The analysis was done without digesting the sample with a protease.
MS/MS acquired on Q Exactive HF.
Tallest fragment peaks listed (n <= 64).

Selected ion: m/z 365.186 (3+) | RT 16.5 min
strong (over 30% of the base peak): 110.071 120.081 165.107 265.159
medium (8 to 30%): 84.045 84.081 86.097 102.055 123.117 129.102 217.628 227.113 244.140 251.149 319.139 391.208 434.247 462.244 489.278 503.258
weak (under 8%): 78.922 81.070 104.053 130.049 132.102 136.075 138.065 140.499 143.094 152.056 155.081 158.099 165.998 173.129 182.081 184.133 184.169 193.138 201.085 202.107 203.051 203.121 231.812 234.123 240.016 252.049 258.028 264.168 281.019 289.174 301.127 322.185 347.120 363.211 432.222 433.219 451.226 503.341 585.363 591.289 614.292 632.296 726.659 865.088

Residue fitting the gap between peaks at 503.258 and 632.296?
That is a gap of 129.038, so it matches glutamate (E) (residue mass 129.043).

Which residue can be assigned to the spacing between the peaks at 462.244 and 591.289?
The match is glutamate (E): gap 129.045, residue mass 129.043.

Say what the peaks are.
110.07 is immonium H | 120.08 is immonium F | 86.10 is immonium L/I | 102.06 is immonium E | 462.24 is b4 | 391.21 is b3 | 319.14 is y2 | 244.14 is b2 | 84.05 is immonium E-H2O | 227.11 is b2-NH3 | 503.26 is y4 | 434.25 is a4 | 614.29 is y5-H2O | 432.22 is y3 | 322.19 is internal ALH | 591.29 is b5 | 363.21 is a3 | 301.13 is y2-H2O | 136.08 is immonium Y | 182.08 is y1 | 451.23 is internal EALH | 632.30 is y5

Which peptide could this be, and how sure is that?
SRFAEALHY (high)